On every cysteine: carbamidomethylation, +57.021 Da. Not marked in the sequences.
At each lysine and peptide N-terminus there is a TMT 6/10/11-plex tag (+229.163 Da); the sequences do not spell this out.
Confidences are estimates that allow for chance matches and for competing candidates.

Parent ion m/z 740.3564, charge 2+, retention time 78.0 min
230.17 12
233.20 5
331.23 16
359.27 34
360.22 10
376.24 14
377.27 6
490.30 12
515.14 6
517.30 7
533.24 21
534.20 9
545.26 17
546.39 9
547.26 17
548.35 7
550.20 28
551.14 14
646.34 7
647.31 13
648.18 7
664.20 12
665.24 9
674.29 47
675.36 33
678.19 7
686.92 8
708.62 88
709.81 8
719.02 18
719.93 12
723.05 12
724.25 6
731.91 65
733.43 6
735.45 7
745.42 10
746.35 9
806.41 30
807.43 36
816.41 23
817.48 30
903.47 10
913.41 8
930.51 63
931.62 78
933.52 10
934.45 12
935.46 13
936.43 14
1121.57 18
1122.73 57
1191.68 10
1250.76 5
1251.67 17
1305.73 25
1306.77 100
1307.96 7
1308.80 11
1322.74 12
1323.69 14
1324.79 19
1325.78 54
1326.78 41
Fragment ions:
ion	m/z
b6+	930.51
b3+	674.29
b1+	359.27
y7+	806.41
y4+	550.20
b9+	1305.73
b5+	816.41
y4-NH3+	533.24
y9+	1121.57
b2+	545.26
a1+	331.23
y4+ iso1	551.14
y5-NH3+	647.31
y8+	935.46
y5+	664.20
b4+	745.42
b1+ iso1	360.22
y4-NH3+ iso1	534.20
b6-NH3+	913.41
y6+	735.45
a2+	517.30
y5-NH3+ iso1	648.18
Leading candidate: EWEAANPYDR (0.99)
Precursor mass error: -0.7 ppm | Matched intensity: 32% | Cleavages seen: 7 of 9 | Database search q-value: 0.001 | Organism: Paratrimastix pyriformis

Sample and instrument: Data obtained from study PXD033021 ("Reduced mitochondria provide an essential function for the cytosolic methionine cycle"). Material from Paratrimastix pyriformis was analysed. The sample: material: cells; tmt channels: differential centrifugation subcellular fractions (LOPIT). The protease here was trypsin. Spectra from Orbitrap Fusion, fragmentation method CID. Low-resolution MS/MS; allow 0.5 m/z on fragment masses.